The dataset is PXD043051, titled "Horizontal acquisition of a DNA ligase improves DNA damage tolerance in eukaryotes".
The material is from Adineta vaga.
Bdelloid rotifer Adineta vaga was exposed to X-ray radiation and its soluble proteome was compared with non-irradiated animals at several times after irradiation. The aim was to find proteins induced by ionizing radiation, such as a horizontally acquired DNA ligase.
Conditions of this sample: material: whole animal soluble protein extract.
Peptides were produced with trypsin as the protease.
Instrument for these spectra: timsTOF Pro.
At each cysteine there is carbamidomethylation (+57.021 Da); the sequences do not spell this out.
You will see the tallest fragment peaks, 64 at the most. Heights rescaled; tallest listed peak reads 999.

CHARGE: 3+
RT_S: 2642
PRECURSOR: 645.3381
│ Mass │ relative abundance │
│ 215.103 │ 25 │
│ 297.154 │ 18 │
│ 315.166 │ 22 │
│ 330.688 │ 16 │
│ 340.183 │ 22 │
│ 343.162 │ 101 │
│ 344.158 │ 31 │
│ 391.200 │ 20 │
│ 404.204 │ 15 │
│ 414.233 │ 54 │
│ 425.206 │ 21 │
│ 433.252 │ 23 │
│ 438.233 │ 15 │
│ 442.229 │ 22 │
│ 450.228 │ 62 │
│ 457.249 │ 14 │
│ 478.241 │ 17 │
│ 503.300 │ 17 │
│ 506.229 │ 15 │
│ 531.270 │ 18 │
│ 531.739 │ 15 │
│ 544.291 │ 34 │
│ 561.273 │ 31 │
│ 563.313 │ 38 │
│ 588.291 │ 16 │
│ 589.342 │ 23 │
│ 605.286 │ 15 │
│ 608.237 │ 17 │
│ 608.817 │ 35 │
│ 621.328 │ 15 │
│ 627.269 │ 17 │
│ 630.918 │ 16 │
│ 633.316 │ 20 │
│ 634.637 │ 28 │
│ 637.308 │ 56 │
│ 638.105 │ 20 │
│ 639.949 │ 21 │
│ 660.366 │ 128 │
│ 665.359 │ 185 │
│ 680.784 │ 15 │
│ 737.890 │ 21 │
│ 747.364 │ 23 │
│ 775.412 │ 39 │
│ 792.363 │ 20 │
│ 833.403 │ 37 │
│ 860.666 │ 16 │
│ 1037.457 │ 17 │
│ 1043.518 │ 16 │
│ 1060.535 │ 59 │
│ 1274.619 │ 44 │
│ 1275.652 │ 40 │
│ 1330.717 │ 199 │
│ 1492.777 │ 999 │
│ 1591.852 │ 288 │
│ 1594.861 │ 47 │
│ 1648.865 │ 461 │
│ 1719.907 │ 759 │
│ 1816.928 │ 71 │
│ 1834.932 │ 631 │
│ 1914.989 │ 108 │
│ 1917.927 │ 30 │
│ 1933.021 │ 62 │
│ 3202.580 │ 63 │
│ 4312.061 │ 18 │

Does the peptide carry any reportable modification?
Nope.

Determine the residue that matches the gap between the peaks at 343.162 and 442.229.
Gap of 99.067 observed, consistent with residue mass 99.068 for valine (V).

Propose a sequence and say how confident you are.
* VDAGVYIRPSSEPLSSTR	0.99

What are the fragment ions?
* 215.103 = b2
* 315.166 = a4
* 330.688 = y6(2+)
* 343.162 = b4
* 391.200 = internal AGVY
* 414.233 = a5
* 442.229 = b5
* 450.228 = y4
* 563.313 = y5
* 605.286 = b6
* 608.817 = y11(2+)
* 660.366 = y6
* 665.359 = y12(2+)
* 737.890 = y13-H2O(2+)
* 1043.518 = y10-NH3
* 1060.535 = y10
* 1274.619 = b12
* 1492.777 = y13
* 1591.852 = y14
* 1648.865 = y15
* 1719.907 = y16
* 1816.928 = y17-H2O
* 1834.932 = y17

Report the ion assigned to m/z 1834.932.
Identity of m/z 1834.932: y17 - the last 17 residues (DAGVYIRPSSEPLSSTR), charge 1+.

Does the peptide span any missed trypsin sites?
Missed cleavages: none.

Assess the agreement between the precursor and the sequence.
A theoretical m/z of 645.3374 puts the error at +1.0 ppm.